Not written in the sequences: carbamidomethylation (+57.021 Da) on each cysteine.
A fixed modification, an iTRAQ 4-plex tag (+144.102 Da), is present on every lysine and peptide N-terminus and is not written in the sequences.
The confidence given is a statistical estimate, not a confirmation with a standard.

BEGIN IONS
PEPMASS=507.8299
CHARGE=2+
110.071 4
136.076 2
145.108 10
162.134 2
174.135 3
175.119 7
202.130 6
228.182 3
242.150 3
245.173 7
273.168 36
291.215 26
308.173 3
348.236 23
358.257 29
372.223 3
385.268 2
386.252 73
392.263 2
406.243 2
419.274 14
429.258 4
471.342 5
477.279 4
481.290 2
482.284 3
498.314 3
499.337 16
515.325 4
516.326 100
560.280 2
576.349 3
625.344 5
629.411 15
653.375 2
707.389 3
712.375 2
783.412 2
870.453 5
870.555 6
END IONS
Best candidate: GAIIPAGK [50%] or GALIPAGK [50%]
Precursor neutral mass: 1013.645 Da
Annotation for the leading candidate: cleaved tag 145.108 | a1 174.135 | b1 202.130 | a2 245.173 | b2 273.168 | y1 291.215 | y2 348.236 | a3 358.257 | b3 386.252 | y3 419.274 | a4 471.342 | y4-18 498.314 | b4 499.337 | y4 516.326 | y5 629.411

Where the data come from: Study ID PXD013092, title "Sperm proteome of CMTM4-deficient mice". Sample from Mus musculus. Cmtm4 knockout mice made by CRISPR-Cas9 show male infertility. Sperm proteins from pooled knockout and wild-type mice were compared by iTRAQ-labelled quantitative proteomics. Conditions of this sample: material: sperm; itraq mix: Cmtm4 knockout and wild type. Enzymatic digestion was performed using trypsin. Instrument | Q Exactive.